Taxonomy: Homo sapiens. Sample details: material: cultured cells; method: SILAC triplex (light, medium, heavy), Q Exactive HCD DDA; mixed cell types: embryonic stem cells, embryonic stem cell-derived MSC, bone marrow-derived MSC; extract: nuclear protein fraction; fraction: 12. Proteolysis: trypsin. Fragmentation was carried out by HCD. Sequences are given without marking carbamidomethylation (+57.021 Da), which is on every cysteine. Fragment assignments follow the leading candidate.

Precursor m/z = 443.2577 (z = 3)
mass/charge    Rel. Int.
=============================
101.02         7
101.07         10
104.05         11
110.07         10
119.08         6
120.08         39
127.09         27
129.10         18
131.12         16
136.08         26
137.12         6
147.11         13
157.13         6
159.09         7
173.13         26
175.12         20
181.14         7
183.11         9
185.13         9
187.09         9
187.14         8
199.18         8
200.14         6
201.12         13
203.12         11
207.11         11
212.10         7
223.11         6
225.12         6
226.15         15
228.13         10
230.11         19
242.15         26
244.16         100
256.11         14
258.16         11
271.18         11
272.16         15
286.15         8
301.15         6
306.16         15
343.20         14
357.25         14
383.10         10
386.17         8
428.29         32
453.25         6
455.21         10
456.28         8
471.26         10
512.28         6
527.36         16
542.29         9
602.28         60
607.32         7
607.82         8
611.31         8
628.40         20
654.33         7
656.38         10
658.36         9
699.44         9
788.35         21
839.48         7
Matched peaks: 147.11: y1, 244.16: y2, 357.25: y3, 428.29: y4, 527.36: y5, 628.40: y6, 699.44: y7, 242.15: b2, 343.20: b3, 471.26: b4, 542.29: b5, 129.10: y1-H2O, 226.15: y2-H2O, 225.12: b2-NH3, 453.25: b4-H2O, 611.31: b6-H2O, 212.10: int. ASA-H2O, 230.11: int. ASA, 272.16: int. ATV, 301.15: int. TQA, 101.07: Imm-Q
Top candidate: LQTQASATVAIPK
Probability: 99%
Could also be: none
Calculated monoisotopic mass: 1326.7507 Da; Cleavages seen: 11 of 12; Neutral mass: 1326.751 Da; Stretches of unproven order: L1-Q2